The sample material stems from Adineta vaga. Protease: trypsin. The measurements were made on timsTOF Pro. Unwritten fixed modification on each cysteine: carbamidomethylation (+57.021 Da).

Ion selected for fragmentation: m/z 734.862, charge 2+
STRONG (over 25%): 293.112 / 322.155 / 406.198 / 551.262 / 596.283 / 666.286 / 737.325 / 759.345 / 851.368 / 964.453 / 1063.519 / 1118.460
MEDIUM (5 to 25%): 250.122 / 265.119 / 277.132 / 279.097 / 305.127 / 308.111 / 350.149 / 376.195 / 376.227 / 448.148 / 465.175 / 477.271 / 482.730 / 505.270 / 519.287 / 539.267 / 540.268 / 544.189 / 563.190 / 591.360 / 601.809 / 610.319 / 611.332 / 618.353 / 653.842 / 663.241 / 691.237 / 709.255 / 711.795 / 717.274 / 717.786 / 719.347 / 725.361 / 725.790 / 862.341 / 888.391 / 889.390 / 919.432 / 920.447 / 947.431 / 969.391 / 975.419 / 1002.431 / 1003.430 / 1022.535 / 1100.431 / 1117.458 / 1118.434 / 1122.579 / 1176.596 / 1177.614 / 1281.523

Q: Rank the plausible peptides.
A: YELVINADGTSMR, 0.99

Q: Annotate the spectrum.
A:
- a2+, 265.12
- b2+, 293.11
- b3+, 406.20
- a4+, 477.27
- y9++, 482.73
- b4+, 505.27
- y5+, 551.26
- b5+, 618.35
- y6+, 666.29
- y7+, 737.33
- y8+, 851.37
- y9-NH3+, 947.43
- y9+, 964.45
- y10+, 1063.52
- y11+, 1176.60

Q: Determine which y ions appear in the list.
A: y5, y6, y7, y8, y9, y10 and y11.

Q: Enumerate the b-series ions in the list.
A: b2, b3, b4 and b5.

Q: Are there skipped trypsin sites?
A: No missed cleavages.

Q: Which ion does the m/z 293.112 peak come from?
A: The peak at m/z 293.112 comes from b2+, that is, the first 2 residues (YE), charge 1+.